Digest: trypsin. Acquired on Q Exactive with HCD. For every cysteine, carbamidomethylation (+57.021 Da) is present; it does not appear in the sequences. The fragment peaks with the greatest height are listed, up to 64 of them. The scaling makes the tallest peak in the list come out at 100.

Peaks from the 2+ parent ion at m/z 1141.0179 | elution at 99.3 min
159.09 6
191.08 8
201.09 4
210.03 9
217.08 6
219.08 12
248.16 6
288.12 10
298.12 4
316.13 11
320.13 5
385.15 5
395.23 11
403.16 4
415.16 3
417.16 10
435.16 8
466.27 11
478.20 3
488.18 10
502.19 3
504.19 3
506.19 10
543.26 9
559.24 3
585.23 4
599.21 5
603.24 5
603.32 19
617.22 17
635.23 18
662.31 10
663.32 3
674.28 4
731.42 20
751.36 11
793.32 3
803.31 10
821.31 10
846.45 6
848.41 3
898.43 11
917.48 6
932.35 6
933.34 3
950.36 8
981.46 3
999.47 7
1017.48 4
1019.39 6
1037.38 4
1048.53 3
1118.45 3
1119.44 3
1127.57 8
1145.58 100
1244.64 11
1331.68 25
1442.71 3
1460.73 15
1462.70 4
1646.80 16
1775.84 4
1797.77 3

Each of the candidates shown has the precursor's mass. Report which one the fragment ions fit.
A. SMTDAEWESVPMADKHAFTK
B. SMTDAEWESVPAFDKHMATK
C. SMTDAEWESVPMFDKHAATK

The answer is SMTDAEWESVPMADKHAFTK, option A.

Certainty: secure, 99%
Peaks accounted for: 159.09 [immonium W] | 191.08 [a_2] | 201.09 [internal AE] | 217.08 [internal TD] | 219.08 [b_2] | 248.16 [y_2] | 288.12 [internal TDA] | 298.12 [internal EW-H2O] | 316.13 [internal EW] | 320.13 [b_3] | 385.15 [internal WES-H2O] | 395.23 [y_3] | 403.16 [internal WES] | 415.16 [internal PMAD] | 417.16 [internal TDAE] | 435.16 [b_4] | 466.27 [y_4] | 478.20 [a_5] | 488.18 [b_5-H2O] | 502.19 [internal DAEW] | 506.19 [b_5] | 543.26 [internal PMADK] | 603.32 [y_5] | 617.22 [b_6-H2O] | 635.23 [b_6] | 731.42 [y_6] | 793.32 [a_7] | 821.31 [b_7] | 846.45 [y_7] | 917.48 [y_8] | 932.35 [b_8-H2O] | 950.36 [b_8] | 981.46 [y_17++] | 1019.39 [b_9-H2O] | 1037.38 [b_9] | 1048.53 [y_9] | 1118.45 [b_10-H2O] | 1127.57 [y_10-H2O] | 1145.58 [y_10] | 1244.64 [y_11] | 1331.68 [y_12] | 1442.71 [y_13-H2O] | 1460.73 [y_13] | 1646.80 [y_14] | 1775.84 [y_15] | 1797.77 [b_16-H2O]